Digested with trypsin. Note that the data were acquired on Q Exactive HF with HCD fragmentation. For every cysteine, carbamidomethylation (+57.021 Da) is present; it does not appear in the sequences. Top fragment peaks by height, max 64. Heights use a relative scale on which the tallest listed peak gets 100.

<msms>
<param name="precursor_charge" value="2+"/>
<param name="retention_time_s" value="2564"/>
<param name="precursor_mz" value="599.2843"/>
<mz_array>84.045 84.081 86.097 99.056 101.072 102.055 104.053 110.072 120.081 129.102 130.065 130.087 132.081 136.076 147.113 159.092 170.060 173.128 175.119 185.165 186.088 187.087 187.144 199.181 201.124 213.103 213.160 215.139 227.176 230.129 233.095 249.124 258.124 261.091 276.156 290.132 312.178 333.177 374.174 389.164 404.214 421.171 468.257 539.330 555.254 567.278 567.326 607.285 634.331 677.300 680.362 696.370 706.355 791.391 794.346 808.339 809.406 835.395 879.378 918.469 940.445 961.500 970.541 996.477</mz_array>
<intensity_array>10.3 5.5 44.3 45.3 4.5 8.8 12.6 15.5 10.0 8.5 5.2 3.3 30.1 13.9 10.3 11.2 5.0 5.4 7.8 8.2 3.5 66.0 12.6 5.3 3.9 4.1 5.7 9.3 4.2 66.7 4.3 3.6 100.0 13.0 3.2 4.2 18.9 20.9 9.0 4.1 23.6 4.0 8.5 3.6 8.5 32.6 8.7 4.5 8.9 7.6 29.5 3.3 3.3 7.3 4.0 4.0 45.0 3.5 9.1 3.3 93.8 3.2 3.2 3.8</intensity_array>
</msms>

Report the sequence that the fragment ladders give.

The precursor's neutral mass is 1196.554 Da, given m/z 599.2843 and charge 2+.

The y series goes from the C-terminus, and its starting value is water plus a proton (19.018):
y1 147.113: +128.095 = K
y2 276.156: +129.043 = E
y3 333.177: +57.021 = G
y4 404.214: +71.037 = A
y5 567.278: +163.064 = Y
y6 680.362: +113.084 = L/I
y7 809.406: +129.044 = E
y8 940.445: +131.039 = M
Whole peptide (MH+) minus the last y ion: 257.12 = a gap that may be A + W, or E + Q (this step gives no order)

Here is the b series, read from the N-terminus and starting from a proton (1.007):
b2 258.124: +257.117 = a gap that may be A + W, or E + Q (this step gives no order)
b3 389.164: +131.040 = M

Combined: <257.117>MELYAGEK. These steps give only the mass of each gap. I and L are not distinguished.

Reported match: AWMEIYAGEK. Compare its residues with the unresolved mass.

AW accounts for the 257.117 gap (calc. 257.116).
Whole peptide: calculated 1196.554 Da, measured 1196.554.

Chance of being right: 0.99
Fragment ions:
* 258.124 = b(2)
* 940.445 = y(8)
* 230.129 = a(2)
* 809.406 = y(7)
* 86.097 = immonium L/I
* 567.278 = y(5)
* 680.362 = y(6)
* 404.214 = y(4)
* 333.177 = y(3)
* 136.076 = immonium Y
* 261.091 = ME internal
* 104.053 = immonium M
* 159.092 = immonium W
* 84.045 = immonium E-18
* 147.113 = y(1)
* 374.174 = MEI internal
* 102.055 = immonium E
* 555.254 = y(9)-17^2
* 129.102 = y(1)-18
* 791.391 = y(7)-18
* 84.081 = immonium K-17
* 233.095 = ME-28 internal
* 389.164 = b(3)
* 421.171 = YAGE internal
* 130.087 = y(1)-17
* 276.156 = y(2)